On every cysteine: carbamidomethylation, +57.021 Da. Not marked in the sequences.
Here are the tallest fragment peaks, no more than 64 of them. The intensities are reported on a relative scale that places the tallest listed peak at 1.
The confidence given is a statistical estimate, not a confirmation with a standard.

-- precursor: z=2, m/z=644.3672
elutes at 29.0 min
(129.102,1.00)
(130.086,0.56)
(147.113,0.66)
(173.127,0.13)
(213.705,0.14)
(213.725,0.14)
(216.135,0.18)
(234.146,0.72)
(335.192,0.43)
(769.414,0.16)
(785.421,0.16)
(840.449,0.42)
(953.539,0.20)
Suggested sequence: VTTRPDVALTSK
P(correct): 0.90
Calculated mass: 1286.7194 Da
Error: +0.3 ppm
Backbone bonds with an ion: 5 of 11
Measured neutral mass: 1286.720 Da
Peak assignments: y1-H2O 129.102, y1-NH3 130.086, y1 147.113, a2 173.127, y2-H2O 216.135, y2 234.146, y3 335.192, b7 769.414, b8 840.449, b9 953.539

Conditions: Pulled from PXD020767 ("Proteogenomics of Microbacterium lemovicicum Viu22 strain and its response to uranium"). Biological source: Microbacterium sp. LEw-1055. For digestion, trypsin was used. These spectra were measured on Q Exactive HF.